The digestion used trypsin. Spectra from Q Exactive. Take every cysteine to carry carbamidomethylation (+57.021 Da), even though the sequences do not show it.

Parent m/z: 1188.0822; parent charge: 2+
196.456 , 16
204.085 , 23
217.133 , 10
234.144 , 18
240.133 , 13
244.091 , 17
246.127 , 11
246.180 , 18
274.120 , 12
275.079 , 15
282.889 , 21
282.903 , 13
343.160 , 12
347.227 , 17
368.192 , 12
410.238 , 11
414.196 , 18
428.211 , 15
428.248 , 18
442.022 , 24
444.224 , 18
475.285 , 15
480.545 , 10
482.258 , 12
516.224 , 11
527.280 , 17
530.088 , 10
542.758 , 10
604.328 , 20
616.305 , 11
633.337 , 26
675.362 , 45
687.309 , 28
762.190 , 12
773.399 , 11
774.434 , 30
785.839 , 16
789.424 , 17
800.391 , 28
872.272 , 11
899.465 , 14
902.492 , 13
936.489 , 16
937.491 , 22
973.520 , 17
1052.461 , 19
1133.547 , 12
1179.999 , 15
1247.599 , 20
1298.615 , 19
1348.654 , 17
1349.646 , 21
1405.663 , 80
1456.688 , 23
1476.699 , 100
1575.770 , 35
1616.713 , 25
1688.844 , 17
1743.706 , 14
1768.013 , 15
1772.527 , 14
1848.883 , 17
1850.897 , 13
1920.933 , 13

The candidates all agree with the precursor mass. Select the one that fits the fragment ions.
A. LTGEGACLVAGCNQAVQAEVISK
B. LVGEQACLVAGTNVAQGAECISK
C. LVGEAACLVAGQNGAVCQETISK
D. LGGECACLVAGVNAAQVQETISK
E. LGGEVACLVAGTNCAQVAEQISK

LGGEVACLVAGTNCAQVAEQISK, choice E. Matched b and y ions stand at 3 for A, 5 for B, 2 for C, 2 for D and 20 for E.

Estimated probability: 90%
Fragment matches: 234.144 [y2], 244.091 [int(GGE)], 246.127 [int(CL-CO)], 274.120 [int(CL)], 275.079 [int(NC)], 343.160 [int(GGEV)], 347.227 [y3], 428.211 [int(QVAE)], 444.224 [int(VACL)], 475.285 [y4], 527.280 [b6], 604.328 [y5], 675.362 [y6], 687.309 [b7], 774.434 [y7], 800.391 [b8], 899.465 [b9], 902.492 [y8], 973.520 [y9], 1133.547 [y10], 1247.599 [y11], 1348.654 [y12], 1349.646 [y12 isotope], 1405.663 [y13], 1476.699 [y14], 1575.770 [y15], 1688.844 [y16], 1848.883 [y17]